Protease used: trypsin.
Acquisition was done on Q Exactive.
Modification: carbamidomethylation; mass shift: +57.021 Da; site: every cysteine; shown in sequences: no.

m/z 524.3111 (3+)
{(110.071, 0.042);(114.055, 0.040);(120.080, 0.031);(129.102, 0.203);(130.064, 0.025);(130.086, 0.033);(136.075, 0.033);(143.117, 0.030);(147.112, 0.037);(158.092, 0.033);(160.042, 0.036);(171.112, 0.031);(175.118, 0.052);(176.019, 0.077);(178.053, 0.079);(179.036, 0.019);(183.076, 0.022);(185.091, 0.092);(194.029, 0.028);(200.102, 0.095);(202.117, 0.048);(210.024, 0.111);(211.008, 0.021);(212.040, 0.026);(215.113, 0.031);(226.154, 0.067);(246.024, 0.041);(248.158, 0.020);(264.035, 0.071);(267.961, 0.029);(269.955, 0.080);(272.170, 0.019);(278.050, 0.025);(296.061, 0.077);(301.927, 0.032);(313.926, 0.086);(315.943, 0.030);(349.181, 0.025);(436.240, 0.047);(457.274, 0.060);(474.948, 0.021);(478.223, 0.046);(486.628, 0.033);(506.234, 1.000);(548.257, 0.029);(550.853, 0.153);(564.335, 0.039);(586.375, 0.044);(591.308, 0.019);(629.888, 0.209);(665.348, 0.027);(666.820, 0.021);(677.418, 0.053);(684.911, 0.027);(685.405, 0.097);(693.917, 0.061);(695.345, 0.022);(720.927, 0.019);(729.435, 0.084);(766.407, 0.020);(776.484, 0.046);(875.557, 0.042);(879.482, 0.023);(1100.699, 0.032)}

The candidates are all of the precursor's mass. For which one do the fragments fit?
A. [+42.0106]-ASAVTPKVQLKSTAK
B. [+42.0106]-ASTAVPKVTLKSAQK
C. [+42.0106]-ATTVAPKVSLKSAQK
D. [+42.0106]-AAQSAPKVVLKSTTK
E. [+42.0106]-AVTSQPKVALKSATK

D, [+42.0106]-AAQSAPKVVLKSTTK.

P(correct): 99%
Peaks accounted for: y1+ 147.112; y2+ 248.158; y4+ 436.240; y5+ 564.335; y6+ 677.418; y7+ 776.484; y8+ 875.557; y10+ 1100.699; y10++ 550.853; y11++ 586.375; y12++ 629.888; y13++ 693.917; y14++ 729.435; y14+++ 486.628; b1+ 114.055; b2+ 185.091; y1-H2O+ 129.102; y1-NH3+ 130.086; y13-H2O++ 684.911; y13-NH3++ 685.405; y14-NH3++ 720.927